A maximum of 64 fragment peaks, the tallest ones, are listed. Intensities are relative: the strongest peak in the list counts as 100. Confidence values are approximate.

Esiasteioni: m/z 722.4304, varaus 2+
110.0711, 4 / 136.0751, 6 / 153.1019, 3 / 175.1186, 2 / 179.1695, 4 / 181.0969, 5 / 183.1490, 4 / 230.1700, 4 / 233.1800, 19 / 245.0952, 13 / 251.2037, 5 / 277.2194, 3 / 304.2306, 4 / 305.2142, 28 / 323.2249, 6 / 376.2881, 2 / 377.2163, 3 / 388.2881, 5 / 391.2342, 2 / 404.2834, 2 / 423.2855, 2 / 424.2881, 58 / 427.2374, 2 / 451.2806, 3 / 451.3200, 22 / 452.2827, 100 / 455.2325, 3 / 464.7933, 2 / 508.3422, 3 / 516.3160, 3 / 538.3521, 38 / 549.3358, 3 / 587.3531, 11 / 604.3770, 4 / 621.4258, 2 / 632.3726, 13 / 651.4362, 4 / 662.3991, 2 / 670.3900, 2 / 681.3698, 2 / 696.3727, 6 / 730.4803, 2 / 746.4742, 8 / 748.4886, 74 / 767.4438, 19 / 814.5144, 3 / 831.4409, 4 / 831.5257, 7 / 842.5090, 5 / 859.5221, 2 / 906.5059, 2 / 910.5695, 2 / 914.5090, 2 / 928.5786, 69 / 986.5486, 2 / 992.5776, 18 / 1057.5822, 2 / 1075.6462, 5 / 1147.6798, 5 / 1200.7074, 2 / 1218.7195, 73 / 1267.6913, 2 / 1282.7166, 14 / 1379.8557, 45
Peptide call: [TMTpro]-FPM[Oxidation]PISK[TMTpro] (confidence 0.99)
Modifications: a TMTpro tag on the N-terminus, oxidation on M3 and a TMTpro tag on K7; Explained intensity: 60%; Backbone bonds with an ion: 6 of 6; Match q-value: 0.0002; Protein: Amine oxidase (Aoc1l3, Q6WIZ7); Measured neutral mass: 1442.846 Da
Annotation:
m/z 451.3200: y1+
m/z 538.3521: y2+
m/z 651.4362: y3+
m/z 748.4886: y4+
m/z 992.5776: y6+
m/z 452.2827: b1+
m/z 549.3358: b2+
m/z 696.3727: b3+
m/z 906.5059: b5+
m/z 730.4803: y4-H2O+
m/z 831.5257: y5-CH4SO+
m/z 928.5786: y6-CH4SO+
m/z 632.3726: b3-CH4SO+
m/z 842.5090: b5-CH4SO+
m/z 424.2881: a1+
m/z 245.0952: internal PM[Oxidation]
m/z 455.2325: internal PM[Oxidation]PI
m/z 305.2142: intact tag

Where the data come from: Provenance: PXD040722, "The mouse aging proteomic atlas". Sample species: Mus musculus. Sample details: strain: C57BL/6J; genotype: wild type; mixed in run: ages 6, 15, 24 and 30 months. Digestion enzyme: trypsin. The spectra were recorded on Orbitrap Fusion Lumos.